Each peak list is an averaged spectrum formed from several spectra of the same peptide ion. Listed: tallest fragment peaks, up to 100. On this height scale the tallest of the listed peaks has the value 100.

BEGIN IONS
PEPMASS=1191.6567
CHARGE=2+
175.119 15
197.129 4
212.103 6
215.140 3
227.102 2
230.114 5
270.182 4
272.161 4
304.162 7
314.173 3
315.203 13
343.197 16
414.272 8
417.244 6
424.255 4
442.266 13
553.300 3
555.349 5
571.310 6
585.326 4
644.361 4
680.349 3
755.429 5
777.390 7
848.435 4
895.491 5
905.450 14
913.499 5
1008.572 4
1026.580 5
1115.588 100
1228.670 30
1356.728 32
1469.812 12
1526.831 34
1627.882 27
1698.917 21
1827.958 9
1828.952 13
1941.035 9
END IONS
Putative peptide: ATGLVLEATGLQLPLGATC[+57.0215]VIER
Match confidence: 0.99
Chemical formula: C104H180N28O33S
Source protein: Flagellum-specific ATP synthase (fliI, P52612)
Residues whose order the peaks leave open: A1-G3, P14-L15, T18-V20
Peak annotations: 1115.588 is y10, 1526.831 is y14, 1356.728 is y12, 1228.670 is y11, 1627.882 is y15, 1698.917 is y16, 343.197 is b4, 175.119 is y1, 905.450 is y8, 442.266 is b5, 1828.952 is y17 13C, 315.203 is a4, 1469.812 is y13, 1827.958 is y17, 1941.035 is y18, 414.272 is a5, 304.162 is y2, 777.390 is y6, 212.103 is b3-H2O, 417.244 is y3, 895.491 is b10-H2O, 555.349 is b6, 755.429 is b8, 1026.580 is b11, 913.499 is b10, 230.114 is b3, 270.182 is int. GLV, 272.161 is int. TGL, 1008.572 is b11-H2O, 424.255 is b5-H2O, 848.435 is y7, 314.173 is int. LEA

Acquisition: The specimen is from Escherichia coli. Fragmented using HCD.